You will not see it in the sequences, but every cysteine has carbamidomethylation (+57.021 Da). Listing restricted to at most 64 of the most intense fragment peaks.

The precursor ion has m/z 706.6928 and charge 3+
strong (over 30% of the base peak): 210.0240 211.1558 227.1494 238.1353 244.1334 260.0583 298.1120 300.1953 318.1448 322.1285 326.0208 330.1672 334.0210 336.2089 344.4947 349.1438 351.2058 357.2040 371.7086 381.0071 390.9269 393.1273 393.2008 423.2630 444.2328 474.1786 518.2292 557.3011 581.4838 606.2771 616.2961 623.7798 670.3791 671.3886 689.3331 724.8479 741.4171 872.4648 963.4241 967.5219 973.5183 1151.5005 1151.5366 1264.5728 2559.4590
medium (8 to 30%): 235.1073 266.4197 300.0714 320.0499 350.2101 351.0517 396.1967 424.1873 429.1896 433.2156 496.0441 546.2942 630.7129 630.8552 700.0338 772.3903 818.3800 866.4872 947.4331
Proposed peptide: SLQDIIAILGMDELSEQDK
Certainty: highly likely
Molecular formula: C90H152N22O34S; Intensity explained: 25%; Protein match: ATP synthase subunit beta, mitochondrial (ATP2, P00830); Position in protein: 416-434; Taxon: Saccharomyces cerevisiae; Neutral mass: 2117.057 Da; Order not fixed by the main ion series: S1-I5, G10-M11, D12-L14, S15-K19
Peaks accounted for: 244.1334 [y2-H2O], 330.1672 [internal ELS], 557.3011 [b5], 606.2771 [y5], 623.7798 [y11-H2O++], 670.3791 [b6], 689.3331 [y12++], 724.8479 [y13++], 741.4171 [b7], 772.3903 [y14-H2O++], 963.4241 [y8], 1151.5005 [y10], 1264.5728 [y11]

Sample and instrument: Biological source: Saccharomyces cerevisiae. Conditions of this sample: material: cells; treatment: GFP-Trap pull-down of NS-mtGFP; medium: SLac-Ura with 0.5% galactose; time: 20 h growth; extract: on-bead tryptic digest. Peptides were generated by digestion with trypsin. Measured on impact II. Note that fragments of known charge are reported as if singly charged.